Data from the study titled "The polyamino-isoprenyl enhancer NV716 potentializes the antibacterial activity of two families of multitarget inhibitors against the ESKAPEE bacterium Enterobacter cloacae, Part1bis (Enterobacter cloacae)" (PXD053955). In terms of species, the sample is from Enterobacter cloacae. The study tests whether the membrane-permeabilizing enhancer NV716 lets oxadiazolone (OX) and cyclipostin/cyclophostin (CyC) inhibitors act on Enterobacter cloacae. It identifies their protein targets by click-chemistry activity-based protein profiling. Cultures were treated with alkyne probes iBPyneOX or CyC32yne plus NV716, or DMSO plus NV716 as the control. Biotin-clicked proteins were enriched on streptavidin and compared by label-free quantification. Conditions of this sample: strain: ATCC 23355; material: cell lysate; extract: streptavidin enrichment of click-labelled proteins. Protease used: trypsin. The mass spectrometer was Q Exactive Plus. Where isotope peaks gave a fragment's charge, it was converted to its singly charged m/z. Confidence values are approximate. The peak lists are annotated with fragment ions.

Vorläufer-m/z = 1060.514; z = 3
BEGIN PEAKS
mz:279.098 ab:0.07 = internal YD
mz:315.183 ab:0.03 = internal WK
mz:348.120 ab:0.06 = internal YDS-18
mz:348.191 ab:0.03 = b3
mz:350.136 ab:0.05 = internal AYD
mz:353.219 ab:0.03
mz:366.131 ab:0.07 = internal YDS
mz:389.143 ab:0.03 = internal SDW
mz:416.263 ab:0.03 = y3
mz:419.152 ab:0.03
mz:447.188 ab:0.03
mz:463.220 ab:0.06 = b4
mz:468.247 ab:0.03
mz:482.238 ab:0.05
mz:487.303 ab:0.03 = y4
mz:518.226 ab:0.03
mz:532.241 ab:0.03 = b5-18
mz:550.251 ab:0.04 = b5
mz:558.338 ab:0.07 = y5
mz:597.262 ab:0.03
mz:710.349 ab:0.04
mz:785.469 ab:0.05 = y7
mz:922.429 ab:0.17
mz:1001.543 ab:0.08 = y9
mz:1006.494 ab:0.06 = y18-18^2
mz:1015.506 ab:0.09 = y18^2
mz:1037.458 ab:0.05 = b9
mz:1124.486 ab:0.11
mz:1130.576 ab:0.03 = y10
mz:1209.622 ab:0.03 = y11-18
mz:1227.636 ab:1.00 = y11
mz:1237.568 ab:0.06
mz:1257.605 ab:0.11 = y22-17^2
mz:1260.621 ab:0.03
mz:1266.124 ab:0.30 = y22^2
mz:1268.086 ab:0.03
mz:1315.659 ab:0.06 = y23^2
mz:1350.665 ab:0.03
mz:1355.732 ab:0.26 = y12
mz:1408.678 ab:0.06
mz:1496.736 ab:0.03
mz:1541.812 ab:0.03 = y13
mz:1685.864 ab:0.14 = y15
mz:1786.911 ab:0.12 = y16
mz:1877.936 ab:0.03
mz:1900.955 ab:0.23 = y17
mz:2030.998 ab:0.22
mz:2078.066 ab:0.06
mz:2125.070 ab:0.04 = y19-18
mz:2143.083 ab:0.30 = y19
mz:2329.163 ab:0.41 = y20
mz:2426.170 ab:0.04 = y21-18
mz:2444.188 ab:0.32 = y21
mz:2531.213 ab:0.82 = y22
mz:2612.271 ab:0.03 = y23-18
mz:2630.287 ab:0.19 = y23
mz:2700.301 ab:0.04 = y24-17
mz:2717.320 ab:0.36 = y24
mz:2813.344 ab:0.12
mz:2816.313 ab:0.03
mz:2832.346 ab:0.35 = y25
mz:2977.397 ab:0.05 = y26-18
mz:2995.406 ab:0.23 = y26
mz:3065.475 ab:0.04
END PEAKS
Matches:
- LAYDSVSDWLENTGSWKPESENIAAQIR	99%
Modifications: none
Monoisotopic mass: 3178.5207 Da
Bond coverage: 21 of 27
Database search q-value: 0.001
From protein: Exoribonuclease 2 (rnb, A0A7H8UG99)
Protein's organism: Enterobacter cloacae
Measured neutral mass: 3178.520 Da
Residues the ladder does not order: L1-A2, G14-S15, S20-E21, N22-I23, Q26-R28